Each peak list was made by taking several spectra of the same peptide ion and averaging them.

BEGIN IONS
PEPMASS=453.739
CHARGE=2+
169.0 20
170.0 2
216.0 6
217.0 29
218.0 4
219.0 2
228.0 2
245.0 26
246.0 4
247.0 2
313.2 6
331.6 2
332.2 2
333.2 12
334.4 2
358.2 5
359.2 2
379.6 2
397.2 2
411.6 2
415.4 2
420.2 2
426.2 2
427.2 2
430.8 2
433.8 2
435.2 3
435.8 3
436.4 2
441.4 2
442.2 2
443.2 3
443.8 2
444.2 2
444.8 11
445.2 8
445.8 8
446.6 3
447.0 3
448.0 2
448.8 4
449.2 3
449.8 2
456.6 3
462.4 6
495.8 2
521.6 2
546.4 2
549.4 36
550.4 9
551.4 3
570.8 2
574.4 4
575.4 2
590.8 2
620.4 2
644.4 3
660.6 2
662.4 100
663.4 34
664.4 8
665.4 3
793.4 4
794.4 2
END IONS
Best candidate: IMISEGTR [99%]
Calculated mass: 905.4641 Da
Cleavages seen: 4 of 7
Order not shown by the fragments: S4-E5, G6-R8
Annotated peaks:
217.0: a2
245.0: b2
333.2: y3
358.2: b3
427.2: b4-H2O
444.8: parent-H2O 2+
549.4: y5
550.4: y5 M+1
574.4: b5
575.4: b5 M+1
644.4: y6-H2O
662.4: y6
663.4: y6 M+1
793.4: y7
794.4: y7 M+1

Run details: The sample analysed here came from Danio rerio. The method of fragmentation was CID. Fragment m/z values are accurate only to about 0.5.